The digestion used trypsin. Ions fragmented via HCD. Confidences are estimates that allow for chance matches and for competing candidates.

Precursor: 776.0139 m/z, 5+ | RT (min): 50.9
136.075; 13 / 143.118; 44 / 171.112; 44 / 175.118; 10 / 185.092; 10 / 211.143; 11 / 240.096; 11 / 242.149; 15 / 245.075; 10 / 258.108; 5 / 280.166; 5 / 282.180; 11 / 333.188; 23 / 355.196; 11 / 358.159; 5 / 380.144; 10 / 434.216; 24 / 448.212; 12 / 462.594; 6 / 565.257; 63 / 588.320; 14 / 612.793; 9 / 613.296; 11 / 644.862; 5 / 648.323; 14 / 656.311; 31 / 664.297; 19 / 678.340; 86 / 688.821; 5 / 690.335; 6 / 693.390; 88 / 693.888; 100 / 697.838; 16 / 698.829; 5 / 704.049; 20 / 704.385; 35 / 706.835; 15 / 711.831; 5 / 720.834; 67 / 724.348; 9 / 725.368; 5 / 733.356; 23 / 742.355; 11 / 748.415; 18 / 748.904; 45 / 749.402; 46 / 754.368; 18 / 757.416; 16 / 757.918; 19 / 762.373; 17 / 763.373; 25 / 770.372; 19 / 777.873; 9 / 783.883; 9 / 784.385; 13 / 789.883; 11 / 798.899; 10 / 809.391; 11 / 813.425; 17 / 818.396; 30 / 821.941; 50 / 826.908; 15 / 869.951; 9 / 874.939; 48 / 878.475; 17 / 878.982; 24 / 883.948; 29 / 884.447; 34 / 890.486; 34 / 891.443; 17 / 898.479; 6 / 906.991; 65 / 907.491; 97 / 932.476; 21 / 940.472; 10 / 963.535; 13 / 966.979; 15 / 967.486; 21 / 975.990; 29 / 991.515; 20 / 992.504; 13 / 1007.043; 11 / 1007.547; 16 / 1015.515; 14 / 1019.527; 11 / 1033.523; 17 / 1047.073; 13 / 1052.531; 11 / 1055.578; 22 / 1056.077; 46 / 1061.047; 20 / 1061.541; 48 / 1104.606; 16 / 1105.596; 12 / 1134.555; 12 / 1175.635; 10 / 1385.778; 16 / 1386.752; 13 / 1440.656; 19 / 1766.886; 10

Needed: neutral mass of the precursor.
It comes to 3875.033 Da, via (m/z − 1.00728) × 5.

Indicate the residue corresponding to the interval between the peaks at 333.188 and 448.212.
Spacing 115.024 -> aspartate (D), residue mass 115.027.

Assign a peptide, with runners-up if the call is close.
AVAPTMSLHGSHLYTSLPSLGLEQPLALTKNSLDASR (confidence 0.99)

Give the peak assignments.
m/z 175.118: y1
m/z 333.188: y3
m/z 448.212: y4
m/z 648.323: y6
m/z 762.373: y7
m/z 991.515: y9
m/z 1104.606: y10
m/z 1175.635: y11
m/z 588.320: y11++
m/z 644.862: y12++
m/z 1385.778: y13
m/z 693.390: y13++
m/z 462.594: y13+++
m/z 757.416: y14++
m/z 821.941: y15++
m/z 878.475: y16++
m/z 906.991: y17++
m/z 963.535: y18++
m/z 1007.043: y19++
m/z 1055.578: y20++
m/z 704.049: y20+++
m/z 171.112: b2
m/z 242.149: b3
m/z 1052.531: b11
m/z 733.356: b14++
m/z 783.883: b15++
m/z 1766.886: b17
m/z 883.948: b17++
m/z 932.476: b18++
m/z 975.990: b19++
m/z 1061.047: b21++
m/z 748.415: y14-H2O++
m/z 748.904: y14-NH3++
m/z 813.425: y15-NH3++
m/z 898.479: y17-NH3++
m/z 1047.073: y20-NH3++
m/z 724.348: b14-H2O++
m/z 818.396: b16-H2O++
m/z 874.939: b17-H2O++
m/z 966.979: b19-H2O++
m/z 143.118: a2
m/z 185.092: int(PS)
m/z 211.143: int(LP)
m/z 240.096: int(EQ-H2O)
m/z 258.108: int(EQ)
m/z 282.180: int(PLA)
m/z 355.196: int(PSLG)
m/z 136.075: imm(Y)
m/z 693.888: y13++ M+1
m/z 704.385: y20+++ M+1
m/z 749.402: y14-NH3++ M+1
m/z 757.918: y14++ M+1
m/z 784.385: b15++ M+1
m/z 878.982: y16++ M+1
m/z 884.447: b17++ M+1
m/z 907.491: y17++ M+1
m/z 967.486: b19-H2O++ M+1
m/z 1007.547: y19++ M+1
m/z 1056.077: y20++ M+1
m/z 1061.541: b21++ M+1

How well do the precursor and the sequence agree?
A theoretical m/z of 776.0123 puts the error at +2.1 ppm.

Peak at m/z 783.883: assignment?
At m/z 783.883 the ion is b15++, which denotes the first 15 residues (AVAPTMSLHGSHLYT), charge 2+.

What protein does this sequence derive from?
Transcription cofactor vestigial-like protein 4 (VGLL4, Q14135), residues 108 to 144.

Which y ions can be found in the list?
y1, y3, y4, y6, y7, y9, y10, y11, y12, y13, y14, y15, y16, y17, y18, y19 and y20.